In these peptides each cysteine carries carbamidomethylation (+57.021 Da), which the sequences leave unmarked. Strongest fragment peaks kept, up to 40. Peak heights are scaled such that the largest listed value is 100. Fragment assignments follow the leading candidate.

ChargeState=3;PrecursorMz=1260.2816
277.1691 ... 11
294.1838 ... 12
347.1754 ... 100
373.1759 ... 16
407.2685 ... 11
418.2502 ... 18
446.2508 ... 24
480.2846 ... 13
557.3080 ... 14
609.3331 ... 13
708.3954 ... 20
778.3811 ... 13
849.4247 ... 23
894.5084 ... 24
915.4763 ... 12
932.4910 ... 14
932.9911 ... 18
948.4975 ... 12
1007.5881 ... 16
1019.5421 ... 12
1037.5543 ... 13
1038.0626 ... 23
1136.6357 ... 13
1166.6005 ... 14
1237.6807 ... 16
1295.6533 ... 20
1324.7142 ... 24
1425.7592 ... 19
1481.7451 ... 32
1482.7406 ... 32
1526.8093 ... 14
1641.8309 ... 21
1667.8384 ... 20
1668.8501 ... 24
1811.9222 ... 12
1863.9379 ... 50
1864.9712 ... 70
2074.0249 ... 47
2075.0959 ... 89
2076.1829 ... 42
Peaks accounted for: 294.1838 -> y2 +FK, 480.2846 -> y4 +SV, 609.3331 -> y5 +E, 708.3954 -> y6 +V, 894.5084 -> y8 +SV, 1007.5881 -> y9 +L, 1136.6357 -> y10 +E, 1237.6807 -> y11 +T, 1324.7142 -> y12 +S, 1425.7592 -> y13 +T, 1526.8093 -> y14 +T, 1641.8309 -> y15 +D, 1811.9222 -> y17 +GL, 373.1759 -> b4, 557.3080 -> b6 +IA, 915.4763 -> b10
Candidates:
* GSEVIAAGMVVNDWCAFCGLDTTSTELSVVESVFK, 0.90
Modifications: only the fixed ones
Elemental formula: C164H256N40O56S3
Monoisotopic mass: 3777.7576 Da
Error: +17.3 ppm
Bonds covered: 16 of 34
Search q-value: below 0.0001
From protein: Eukaryotic translation initiation factor 6 (EIF6, P56537)
Precursor neutral mass: 3777.823 Da
Residues whose order the peaks leave open: G1-V4, I5-A6, A7-V10, V11-C18, G19-L20, S28-V29, S32-V33, F34-K35
Probably co-isolated: AQFVPLPVSVSVEFAVAATDCIAK, charge 2, m/z 1260.18; its peaks: 347.1754 -> b3, 778.3811 -> y7, 849.4247 -> y8, 948.4975 -> y9, 1166.6005 -> y11, 1481.7451 -> y14, 1667.8384 -> y16

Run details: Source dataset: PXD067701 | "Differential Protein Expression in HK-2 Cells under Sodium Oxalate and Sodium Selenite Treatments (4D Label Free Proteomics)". The sample was obtained from Homo sapiens. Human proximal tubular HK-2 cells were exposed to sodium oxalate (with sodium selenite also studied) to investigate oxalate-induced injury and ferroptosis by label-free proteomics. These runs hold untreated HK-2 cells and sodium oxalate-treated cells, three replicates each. Conditions of this sample: strain: HK-2; material: cells. Enzyme: trypsin. Spectra were acquired by HCD fragmentation; the instrument was Q Exactive.